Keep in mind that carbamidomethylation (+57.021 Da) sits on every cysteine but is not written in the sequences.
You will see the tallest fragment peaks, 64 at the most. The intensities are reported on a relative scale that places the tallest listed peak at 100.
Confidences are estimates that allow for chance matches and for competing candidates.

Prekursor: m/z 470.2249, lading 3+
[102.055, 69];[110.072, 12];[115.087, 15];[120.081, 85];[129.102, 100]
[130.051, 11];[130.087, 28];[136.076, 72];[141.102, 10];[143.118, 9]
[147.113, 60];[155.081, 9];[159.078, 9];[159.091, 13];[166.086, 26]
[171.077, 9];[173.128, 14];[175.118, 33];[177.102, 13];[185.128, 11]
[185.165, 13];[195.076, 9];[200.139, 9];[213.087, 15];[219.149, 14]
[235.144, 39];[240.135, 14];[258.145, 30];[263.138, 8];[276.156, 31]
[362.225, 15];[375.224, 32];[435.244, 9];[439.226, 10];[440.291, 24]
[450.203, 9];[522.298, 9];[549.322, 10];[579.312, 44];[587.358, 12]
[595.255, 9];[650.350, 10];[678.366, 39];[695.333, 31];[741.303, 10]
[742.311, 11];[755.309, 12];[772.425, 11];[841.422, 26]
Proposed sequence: EEEKNEAGFVEK (high, 99%)
Molecular formula: C60H93N15O24
Backbone bonds with an ion: 5 of 11
Source protein: Phosphoglycerate kinase (THAPS_270304, B5YN92)
Residues: 165-176
Order not shown by the fragments: E1-E6, G8-F9
Labelled peaks: 129.102 [y1-18]; 120.081 [immonium F]; 102.055 [a1]; 147.113 [y1]; 579.312 [y5]; 375.224 [y3]; 276.156 [y2]; 258.145 [y2-18]; 130.087 [y1-17]; 741.303 [b6-18]; 650.350 [y6]

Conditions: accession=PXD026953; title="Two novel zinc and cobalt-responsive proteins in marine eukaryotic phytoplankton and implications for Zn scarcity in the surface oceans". Sample conditions: organism: Thalassiosira pseudonana; strain: CCMP1335; material: whole cells; treatment: zinc added (no cobalt); time: log phase; medium: EDTA-buffered trace metal seawater medium. Digestion: trypsin. Acquisition was done on Q Exactive.